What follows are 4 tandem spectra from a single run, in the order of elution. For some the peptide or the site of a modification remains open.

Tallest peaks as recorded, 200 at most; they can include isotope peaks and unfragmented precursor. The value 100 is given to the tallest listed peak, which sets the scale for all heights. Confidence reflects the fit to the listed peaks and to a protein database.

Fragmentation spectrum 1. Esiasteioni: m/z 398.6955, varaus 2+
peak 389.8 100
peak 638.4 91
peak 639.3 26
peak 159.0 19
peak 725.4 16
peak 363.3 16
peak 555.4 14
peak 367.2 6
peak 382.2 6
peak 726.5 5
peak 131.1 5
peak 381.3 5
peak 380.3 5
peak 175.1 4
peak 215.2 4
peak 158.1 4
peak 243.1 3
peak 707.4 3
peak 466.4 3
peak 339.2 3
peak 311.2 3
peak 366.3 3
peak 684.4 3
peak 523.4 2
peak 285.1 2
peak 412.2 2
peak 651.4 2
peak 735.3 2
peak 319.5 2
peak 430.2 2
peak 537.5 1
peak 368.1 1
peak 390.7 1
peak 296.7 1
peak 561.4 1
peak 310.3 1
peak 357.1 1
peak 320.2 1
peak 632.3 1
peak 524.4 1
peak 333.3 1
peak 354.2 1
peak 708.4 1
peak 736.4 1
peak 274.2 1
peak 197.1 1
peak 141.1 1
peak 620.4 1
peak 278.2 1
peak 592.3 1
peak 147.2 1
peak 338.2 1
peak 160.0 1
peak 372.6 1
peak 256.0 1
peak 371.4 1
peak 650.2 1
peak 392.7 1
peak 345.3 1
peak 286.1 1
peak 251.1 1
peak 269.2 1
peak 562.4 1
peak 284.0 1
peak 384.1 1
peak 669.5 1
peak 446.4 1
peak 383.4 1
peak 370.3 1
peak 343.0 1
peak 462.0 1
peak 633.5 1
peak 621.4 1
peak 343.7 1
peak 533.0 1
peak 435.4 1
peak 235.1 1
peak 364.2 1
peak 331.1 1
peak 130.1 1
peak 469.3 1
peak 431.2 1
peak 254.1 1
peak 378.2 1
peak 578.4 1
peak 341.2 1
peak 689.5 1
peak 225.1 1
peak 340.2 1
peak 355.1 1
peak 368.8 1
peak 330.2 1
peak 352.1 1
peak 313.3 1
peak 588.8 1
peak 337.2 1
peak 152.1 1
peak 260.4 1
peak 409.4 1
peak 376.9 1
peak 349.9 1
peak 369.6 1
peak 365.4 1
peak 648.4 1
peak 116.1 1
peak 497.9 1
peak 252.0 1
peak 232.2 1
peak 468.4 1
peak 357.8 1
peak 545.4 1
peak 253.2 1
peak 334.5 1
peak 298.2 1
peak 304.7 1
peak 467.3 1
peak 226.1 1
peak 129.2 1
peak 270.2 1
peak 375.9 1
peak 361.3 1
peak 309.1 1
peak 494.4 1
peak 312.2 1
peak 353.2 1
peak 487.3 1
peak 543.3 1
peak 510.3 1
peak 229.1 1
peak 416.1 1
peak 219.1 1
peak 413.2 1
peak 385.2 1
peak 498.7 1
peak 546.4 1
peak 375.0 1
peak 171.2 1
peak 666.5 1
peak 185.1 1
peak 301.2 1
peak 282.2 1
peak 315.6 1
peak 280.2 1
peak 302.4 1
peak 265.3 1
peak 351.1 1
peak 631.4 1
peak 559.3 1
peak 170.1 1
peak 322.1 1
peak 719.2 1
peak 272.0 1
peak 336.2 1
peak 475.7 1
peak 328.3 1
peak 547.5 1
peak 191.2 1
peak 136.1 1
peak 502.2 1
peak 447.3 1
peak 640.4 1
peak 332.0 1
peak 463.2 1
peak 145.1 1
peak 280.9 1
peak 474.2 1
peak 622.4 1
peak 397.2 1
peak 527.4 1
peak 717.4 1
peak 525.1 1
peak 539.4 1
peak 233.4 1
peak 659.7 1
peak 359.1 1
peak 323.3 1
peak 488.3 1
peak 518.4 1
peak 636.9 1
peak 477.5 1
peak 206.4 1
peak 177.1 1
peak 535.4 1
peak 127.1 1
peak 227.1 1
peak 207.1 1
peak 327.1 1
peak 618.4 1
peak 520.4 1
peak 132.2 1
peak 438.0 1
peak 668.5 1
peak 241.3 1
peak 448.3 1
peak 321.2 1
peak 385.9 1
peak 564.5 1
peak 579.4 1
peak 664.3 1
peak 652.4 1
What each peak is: 367.2 [y3], 466.4 [y4], 523.4 [y5], 638.4 [y6], 725.4 [y7], 363.3 [y7^2], 159.0 [b2], 707.4 [y7-18], 412.2 [b5-18], 131.1 [a2], 389.8 [prec-18^2], 368.1 [y3 M+1], 413.2 [b5-18 M+1], 467.3 [y4 M+1], 524.4 [y5 M+1], 639.3 [y6 M+1], 708.4 [y7-18 M+1], 726.5 [y7 M+1]
Interpretation: ASN[Deamidated]GVGYK
Match probability: 95%
Monoisotopic mass: 795.3763 Da | Mass error: +0.2 ppm | Cleavages seen: 5 of 7 | Observed mass: 795.376 Da

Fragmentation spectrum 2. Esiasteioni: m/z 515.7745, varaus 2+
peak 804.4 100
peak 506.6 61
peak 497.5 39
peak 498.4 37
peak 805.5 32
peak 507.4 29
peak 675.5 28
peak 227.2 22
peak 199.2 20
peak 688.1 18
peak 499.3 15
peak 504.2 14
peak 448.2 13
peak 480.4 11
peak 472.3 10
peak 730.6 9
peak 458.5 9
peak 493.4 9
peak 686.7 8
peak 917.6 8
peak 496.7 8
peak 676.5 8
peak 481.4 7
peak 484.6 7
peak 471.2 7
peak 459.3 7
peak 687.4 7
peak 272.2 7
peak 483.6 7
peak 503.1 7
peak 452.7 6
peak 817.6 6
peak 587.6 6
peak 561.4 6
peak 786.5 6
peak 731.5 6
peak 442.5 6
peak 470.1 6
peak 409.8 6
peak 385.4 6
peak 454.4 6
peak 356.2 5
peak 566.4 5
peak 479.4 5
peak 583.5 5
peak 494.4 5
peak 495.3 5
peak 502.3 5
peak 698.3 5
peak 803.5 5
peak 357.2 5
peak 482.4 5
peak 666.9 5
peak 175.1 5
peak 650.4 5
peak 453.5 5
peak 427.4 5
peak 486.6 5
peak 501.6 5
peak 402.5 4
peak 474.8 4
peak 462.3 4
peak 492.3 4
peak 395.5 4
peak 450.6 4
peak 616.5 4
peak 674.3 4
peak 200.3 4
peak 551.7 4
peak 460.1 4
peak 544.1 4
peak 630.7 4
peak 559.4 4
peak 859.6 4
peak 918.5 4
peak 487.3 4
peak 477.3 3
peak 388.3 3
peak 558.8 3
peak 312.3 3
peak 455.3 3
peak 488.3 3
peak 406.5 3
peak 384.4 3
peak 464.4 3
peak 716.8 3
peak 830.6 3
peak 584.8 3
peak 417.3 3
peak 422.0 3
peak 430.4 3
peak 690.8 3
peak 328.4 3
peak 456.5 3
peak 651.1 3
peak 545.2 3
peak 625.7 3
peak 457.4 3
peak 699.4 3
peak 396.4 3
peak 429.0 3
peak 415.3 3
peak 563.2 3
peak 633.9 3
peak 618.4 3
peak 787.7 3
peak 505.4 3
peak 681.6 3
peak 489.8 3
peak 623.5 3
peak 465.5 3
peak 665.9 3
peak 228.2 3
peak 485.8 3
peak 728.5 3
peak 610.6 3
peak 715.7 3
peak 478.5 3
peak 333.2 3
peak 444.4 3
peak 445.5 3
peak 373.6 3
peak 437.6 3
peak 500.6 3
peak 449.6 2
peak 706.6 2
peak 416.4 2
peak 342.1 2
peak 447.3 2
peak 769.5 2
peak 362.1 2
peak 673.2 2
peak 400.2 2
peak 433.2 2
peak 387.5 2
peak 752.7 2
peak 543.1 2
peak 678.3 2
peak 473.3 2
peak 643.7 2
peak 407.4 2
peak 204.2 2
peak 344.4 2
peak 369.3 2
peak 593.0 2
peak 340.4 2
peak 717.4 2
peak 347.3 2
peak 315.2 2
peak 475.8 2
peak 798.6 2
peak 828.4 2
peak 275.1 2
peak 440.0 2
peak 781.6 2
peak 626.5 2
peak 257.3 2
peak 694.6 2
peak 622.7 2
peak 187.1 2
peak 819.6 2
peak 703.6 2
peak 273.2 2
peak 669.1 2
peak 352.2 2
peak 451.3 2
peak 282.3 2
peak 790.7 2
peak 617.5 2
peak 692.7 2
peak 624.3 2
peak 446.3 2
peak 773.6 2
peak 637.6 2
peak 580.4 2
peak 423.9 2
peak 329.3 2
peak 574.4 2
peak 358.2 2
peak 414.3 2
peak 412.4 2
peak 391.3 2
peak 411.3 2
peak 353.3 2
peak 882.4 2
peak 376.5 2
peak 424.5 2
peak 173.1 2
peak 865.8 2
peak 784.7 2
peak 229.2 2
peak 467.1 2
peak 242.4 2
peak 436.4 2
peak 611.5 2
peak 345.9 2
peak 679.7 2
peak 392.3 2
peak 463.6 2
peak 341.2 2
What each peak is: 204.2 [y2], 333.2 [y3], 448.2 [y4], 675.5 [y6], 804.4 [y7], 227.2 [b2], 583.5 [b5], 199.2 [a2], 506.6 [prec-18^2], 676.5 [y6 M+1], 805.5 [y7 M+1]
Interpretation: LLENLN[Deamidated]EGK
Match probability: 98%
Monoisotopic mass: 1029.5342 Da | Mass error: +0.2 ppm | Cleavages seen: 5 of 8 | Species: Clostridioides difficile | Observed mass: 1029.534 Da

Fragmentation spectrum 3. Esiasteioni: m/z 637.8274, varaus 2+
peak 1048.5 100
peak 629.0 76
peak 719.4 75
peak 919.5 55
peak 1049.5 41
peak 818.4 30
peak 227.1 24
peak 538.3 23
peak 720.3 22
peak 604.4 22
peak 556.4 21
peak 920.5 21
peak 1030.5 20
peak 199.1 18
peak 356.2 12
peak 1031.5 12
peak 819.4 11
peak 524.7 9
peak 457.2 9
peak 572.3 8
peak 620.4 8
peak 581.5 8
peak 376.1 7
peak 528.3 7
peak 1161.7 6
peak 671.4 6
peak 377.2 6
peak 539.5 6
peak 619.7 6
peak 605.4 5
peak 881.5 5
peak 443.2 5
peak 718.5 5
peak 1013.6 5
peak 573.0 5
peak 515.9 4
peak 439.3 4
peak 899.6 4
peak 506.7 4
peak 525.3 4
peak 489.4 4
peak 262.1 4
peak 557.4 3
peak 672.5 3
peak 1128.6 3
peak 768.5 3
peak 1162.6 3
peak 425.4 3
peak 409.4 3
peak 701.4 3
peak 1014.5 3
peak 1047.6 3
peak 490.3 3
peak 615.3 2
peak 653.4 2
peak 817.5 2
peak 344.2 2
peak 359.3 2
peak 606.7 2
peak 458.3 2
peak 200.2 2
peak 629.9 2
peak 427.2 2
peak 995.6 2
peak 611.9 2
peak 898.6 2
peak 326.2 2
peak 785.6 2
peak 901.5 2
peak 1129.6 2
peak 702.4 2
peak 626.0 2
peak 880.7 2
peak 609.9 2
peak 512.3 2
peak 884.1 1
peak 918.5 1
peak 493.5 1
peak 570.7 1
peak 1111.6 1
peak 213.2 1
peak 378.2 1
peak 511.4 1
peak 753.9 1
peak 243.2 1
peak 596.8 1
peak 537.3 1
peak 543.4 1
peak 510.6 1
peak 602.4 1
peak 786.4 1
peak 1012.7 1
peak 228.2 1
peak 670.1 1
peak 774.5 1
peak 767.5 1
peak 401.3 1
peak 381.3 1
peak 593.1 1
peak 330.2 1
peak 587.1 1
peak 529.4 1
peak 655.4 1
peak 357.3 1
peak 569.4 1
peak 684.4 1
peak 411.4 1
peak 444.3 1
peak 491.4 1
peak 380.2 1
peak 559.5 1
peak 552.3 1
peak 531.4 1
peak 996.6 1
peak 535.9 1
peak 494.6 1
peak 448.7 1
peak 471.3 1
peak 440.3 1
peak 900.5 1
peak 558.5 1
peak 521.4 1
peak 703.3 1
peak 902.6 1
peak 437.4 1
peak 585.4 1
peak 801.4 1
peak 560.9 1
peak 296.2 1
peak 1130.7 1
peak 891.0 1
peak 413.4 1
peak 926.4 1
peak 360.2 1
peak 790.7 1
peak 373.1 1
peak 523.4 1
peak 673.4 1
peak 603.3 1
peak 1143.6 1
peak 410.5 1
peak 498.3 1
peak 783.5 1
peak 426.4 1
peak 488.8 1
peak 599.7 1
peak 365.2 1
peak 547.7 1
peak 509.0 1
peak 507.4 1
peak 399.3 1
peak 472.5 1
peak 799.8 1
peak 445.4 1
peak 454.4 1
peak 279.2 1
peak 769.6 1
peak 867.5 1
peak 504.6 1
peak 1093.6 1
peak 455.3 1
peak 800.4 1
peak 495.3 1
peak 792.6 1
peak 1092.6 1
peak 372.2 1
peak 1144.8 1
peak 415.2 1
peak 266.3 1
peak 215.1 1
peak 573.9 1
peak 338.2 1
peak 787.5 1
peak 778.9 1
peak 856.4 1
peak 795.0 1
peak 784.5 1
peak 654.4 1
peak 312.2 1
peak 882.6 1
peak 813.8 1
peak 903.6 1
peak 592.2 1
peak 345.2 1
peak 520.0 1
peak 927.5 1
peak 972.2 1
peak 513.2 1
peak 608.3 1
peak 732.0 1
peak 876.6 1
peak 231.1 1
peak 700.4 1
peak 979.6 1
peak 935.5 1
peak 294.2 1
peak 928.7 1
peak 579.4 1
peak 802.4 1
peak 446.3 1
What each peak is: 262.1 [y2], 377.2 [y3], 490.3 [y4], 604.4 [y5], 719.4 [y6], 818.4 [y7], 919.5 [y8], 1048.5 [y9], 524.7 [y9^2], 1161.7 [y10], 581.5 [y10^2], 227.1 [b2], 356.2 [b3], 457.2 [b4], 556.4 [b5], 671.4 [b6], 1013.6 [b9], 1128.6 [b10], 359.3 [y3-18], 701.4 [y6-18], 1030.5 [y9-18], 572.3 [y10-18^2], 439.3 [b4-18], 538.3 [b5-18], 653.4 [b6-18], 768.5 [b7-17], 881.5 [b8-17], 199.1 [a2], 528.3 [a5], 629.0 [prec-18^2], 357.3 [b3 M+1], 378.2 [y3 M+1], 440.3 [b4-18 M+1], 458.3 [b4 M+1], 491.4 [y4 M+1], 539.5 [b5-18 M+1], 557.4 [b5 M+1], 605.4 [y5 M+1], 654.4 [b6-18 M+1], 672.5 [b6 M+1], 702.4 [y6-18 M+1], 720.3 [y6 M+1], 769.6 [b7-17 M+1], 819.4 [y7 M+1], 882.6 [b8-17 M+1], 920.5 [y8 M+1], 1014.5 [b9 M+1], 1049.5 [y9 M+1], 1129.6 [b10 M+1], 1162.6 [y10 M+1]
Interpretation: ILETVDNLN[Deamidated]DK
Match probability: 85%
Alternatives: ILETVDN[Deamidated]LNDK (10%)
Positional isomers that this scan does not fully resolve.
Monoisotopic mass: 1273.6402 Da | Mass error: +0.1 ppm | Cleavages seen: 10 of 10 | Observed mass: 1273.640 Da

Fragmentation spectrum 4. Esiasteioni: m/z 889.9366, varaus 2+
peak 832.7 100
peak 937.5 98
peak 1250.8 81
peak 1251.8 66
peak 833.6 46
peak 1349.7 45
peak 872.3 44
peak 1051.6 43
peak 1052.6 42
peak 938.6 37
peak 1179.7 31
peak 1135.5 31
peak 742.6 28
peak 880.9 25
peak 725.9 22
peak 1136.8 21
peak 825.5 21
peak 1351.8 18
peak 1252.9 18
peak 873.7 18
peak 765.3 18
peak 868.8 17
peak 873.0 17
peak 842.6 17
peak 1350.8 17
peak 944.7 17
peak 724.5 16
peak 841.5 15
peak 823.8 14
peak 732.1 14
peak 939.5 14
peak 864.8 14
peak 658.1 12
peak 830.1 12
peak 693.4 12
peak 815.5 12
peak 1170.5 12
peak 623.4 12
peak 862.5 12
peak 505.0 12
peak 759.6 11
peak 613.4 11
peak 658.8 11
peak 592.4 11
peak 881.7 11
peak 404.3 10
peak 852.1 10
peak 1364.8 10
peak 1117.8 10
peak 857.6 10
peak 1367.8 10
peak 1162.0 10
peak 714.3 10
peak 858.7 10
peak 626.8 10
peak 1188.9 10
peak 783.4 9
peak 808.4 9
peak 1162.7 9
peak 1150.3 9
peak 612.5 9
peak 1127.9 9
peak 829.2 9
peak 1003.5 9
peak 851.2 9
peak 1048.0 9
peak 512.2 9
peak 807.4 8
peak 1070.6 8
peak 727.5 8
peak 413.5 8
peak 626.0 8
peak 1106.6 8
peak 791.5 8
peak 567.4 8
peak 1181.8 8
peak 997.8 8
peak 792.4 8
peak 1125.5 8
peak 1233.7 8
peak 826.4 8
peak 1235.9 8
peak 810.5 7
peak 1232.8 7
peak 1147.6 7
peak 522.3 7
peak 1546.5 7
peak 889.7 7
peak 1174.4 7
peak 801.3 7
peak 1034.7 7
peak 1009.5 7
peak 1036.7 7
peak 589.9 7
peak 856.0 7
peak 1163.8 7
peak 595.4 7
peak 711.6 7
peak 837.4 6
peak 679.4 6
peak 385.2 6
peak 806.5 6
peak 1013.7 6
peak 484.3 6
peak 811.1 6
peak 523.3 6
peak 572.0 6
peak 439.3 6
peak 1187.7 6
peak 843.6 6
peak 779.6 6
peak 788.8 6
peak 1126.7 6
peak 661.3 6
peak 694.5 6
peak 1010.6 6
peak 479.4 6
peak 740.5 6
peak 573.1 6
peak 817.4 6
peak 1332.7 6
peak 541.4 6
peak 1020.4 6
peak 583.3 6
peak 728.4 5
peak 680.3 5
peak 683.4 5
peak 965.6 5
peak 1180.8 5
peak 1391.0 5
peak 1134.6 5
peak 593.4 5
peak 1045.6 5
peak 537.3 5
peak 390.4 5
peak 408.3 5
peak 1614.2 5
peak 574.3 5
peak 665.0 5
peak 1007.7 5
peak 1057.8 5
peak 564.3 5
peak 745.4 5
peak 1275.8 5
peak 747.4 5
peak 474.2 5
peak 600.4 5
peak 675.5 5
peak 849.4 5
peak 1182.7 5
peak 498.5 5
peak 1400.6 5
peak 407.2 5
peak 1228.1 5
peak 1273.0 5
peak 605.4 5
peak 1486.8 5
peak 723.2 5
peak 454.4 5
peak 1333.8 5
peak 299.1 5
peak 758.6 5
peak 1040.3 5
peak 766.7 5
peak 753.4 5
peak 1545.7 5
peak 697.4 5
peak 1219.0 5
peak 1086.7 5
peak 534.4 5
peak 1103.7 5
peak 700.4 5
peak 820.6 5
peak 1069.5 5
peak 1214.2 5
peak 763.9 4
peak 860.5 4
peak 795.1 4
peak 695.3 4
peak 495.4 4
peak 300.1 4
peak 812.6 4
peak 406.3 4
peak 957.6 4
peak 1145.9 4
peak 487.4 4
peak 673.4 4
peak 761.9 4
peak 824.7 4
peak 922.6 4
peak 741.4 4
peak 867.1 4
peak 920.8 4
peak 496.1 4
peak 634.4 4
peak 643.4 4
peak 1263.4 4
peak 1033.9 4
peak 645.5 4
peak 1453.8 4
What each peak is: 390.4 [y3], 592.4 [y5], 693.4 [y6], 937.5 [y8], 1051.6 [y9], 1179.7 [y10], 1250.8 [y11], 626.0 [y11^2], 1349.7 [y12], 732.1 [y13^2], 600.4 [b6], 842.6 [b8], 1086.7 [b10], 1187.7 [b11], 1162.7 [y10-17], 299.1 [b3-18], 512.2 [b5-17], 583.3 [b6-17], 825.5 [b8-17], 922.6 [b9-17], 880.9 [prec-18^2], 593.4 [y5 M+1], 694.5 [y6 M+1], 826.4 [b8-17 M+1], 843.6 [b8 M+1], 938.6 [y8 M+1], 1163.8 [y10-17 M+1], 1180.8 [y10 M+1], 1251.8 [y11 M+1], 1350.8 [y12 M+1]
Interpretation: NSN[Deamidated]IVAQNPFTSDSKR
Match probability: 60%
Alternatives: N[Deamidated]SNIVAQNPFTSDSKR (35%)
Positional isomers that this scan does not fully resolve.
Observed mass: 1777.859 Da

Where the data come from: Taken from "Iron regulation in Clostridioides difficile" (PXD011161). The analysed material came from Clostridioides difficile 050-P50-2011. Sample conditions: material: cells (cytoplasmic proteome); genotype: wild type; treatment: high iron; dose: 15 µM iron; time: exponential growth phase; medium: Clostridium difficile minimal medium (CDMM). Proteins were proteolysed with trypsin. Fragmentation by CID; spectra measured on LTQ Orbitrap Elite. Expect fragment mass errors of up to 0.5 m/z.